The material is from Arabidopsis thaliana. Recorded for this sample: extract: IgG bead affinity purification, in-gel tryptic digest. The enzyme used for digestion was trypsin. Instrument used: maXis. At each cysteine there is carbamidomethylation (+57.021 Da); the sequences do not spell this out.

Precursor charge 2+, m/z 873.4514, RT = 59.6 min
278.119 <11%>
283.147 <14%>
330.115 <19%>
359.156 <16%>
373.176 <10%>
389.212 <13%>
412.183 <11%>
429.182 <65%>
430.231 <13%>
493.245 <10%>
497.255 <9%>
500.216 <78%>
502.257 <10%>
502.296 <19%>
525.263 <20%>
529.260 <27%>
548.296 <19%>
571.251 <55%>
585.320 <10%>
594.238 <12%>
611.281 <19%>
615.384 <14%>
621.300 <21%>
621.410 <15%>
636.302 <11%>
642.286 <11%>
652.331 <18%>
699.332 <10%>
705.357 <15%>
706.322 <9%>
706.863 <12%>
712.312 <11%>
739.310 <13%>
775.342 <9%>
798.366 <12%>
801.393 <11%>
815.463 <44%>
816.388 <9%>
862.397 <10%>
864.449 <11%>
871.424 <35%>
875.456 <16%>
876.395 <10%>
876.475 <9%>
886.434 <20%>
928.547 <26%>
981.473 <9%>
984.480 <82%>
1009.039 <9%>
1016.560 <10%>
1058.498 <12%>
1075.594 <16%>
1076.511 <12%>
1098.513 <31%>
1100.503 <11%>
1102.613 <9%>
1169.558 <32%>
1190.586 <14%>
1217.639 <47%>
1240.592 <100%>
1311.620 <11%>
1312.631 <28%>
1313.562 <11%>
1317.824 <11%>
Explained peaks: 389.212 (y3), 502.296 (y4), 615.384 (y5), 815.463 (y7), 928.547 (y8), 1102.613 (y10), 1217.639 (y11), 373.176 (b4), 529.260 (b6), 412.183 (b5-H2O), 864.449 (precursor-H2O++)
Candidate peptides: {"AVDSGVDSSLEAIIVDR": "firm"}
Modified residues: none | Matched intensity: 18% | Cleavages seen: 8 of 16 | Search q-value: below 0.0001 | Neutral mass: 1744.888 Da | Stretches of unproven order: A1-S4, G5-V6, E11-A12, V15-R17